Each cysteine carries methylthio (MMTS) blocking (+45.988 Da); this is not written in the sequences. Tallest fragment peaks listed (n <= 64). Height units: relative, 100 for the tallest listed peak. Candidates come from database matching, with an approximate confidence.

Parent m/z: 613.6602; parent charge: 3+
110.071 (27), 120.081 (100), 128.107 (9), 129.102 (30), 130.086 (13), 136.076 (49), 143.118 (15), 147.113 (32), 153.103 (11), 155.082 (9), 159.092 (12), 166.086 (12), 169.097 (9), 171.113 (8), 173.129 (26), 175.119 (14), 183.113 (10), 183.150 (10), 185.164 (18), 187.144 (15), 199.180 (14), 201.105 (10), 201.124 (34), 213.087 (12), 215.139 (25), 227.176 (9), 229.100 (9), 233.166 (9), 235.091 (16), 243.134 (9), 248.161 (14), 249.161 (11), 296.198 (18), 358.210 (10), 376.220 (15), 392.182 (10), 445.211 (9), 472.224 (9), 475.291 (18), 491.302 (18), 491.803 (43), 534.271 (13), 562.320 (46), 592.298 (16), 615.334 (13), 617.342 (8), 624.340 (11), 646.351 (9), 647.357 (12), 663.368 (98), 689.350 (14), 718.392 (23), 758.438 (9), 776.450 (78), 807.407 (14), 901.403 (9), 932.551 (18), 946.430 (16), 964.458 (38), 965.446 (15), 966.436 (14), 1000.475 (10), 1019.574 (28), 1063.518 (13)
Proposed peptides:
- VTLYDPMSGVLTSVQTK (prob. 99%)
Molecular formula: C81H135N19O27S | Explained intensity: 56% | Backbone bonds with an ion: 12 of 16 | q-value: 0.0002 | Stretches of unproven order: V1-T2, L3-D5, G9-V10
Identified fragments: 129.102: y(1)-H2O, 130.086: y(1)-NH3, 136.076: immonium Y, 147.113: y(1), 173.129: a(2), 183.113: b(2)-H2O, 187.144: internal TL-CO, 201.105: internal PM-CO, 201.124: b(2), 213.087: internal DP, 215.139: internal TL, 229.100: internal PM, 248.161: y(2), 296.198: b(3)-H2O, 358.210: y(3)-H2O, 376.220: y(3), 392.182: internal LYD, 472.224: internal PMSGV, 475.291: y(4), 562.320: y(5), 592.298: b(5), 615.334: y(12)-H2O++, 624.340: y(12)++, 663.368: y(6), 689.350: b(6), 758.438: y(7)-H2O, 776.450: y(7), 932.551: y(9), 946.430: b(9)-H2O, 1019.574: y(10), 1063.518: b(10)

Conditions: Source organism: Rattus norvegicus. Recorded for this sample: strain: BXH6 recombinant inbred; material: liver; genotype: Tuft1 nonsense mutant. Digestion: trypsin. The mass spectrometer used was Orbitrap Exploris 480, with HCD as the fragmentation method.